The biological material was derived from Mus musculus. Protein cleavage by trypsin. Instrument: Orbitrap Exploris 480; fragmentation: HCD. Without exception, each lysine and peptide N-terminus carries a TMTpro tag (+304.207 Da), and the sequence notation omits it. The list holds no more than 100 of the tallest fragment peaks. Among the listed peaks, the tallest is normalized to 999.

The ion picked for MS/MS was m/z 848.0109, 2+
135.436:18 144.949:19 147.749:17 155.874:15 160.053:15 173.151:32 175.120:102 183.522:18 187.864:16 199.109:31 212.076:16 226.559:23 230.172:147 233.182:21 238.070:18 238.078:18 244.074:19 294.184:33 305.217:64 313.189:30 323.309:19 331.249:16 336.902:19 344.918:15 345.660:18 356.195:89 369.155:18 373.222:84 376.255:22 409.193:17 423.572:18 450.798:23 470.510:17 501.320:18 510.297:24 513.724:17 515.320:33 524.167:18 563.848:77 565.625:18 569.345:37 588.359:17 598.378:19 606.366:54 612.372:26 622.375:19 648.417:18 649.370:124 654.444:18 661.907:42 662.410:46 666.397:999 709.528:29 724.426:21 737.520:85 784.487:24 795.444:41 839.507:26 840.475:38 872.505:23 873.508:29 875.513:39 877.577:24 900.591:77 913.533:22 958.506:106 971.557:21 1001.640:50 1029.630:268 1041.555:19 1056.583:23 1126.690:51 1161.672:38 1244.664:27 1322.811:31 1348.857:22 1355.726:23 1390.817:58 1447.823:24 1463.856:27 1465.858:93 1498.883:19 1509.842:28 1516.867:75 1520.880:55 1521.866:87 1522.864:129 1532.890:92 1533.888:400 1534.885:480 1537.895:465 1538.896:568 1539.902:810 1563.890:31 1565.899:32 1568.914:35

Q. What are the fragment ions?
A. y1 +R at 175.120, y3 +PT at 373.222, y5 +PV at 569.345, y6 +P at 666.397, y7 +E at 795.444, y8 +Y at 958.506, b1 +K at 737.520, b2 +Y at 900.591, b3 +E at 1029.630, b4 +P at 1126.690, b4++ at 563.848, b5++ +P at 612.372, b6 +V at 1322.811, b6++ at 661.907, y3-NH3 at 356.195, y6-NH3 at 649.370, a1 at 709.528, a3 at 1001.640, precursor-NH3++ at 839.507, int PPV at 294.184, cleaved tag at 305.217, b6++ M+1 at 662.410

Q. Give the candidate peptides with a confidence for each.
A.
#1 KYEPPVPTR - confident

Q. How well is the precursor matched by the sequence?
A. The computed m/z is 848.0079; the error is therefore +3.5 ppm.

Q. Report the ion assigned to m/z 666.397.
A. m/z 666.397 is identified as y6, representing the last 6 residues (PPVPTR), charge 1+.

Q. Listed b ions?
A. b1, b2, b3, b4, b5 and b6.

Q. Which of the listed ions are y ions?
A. y1, y3, y5, y6, y7 and y8.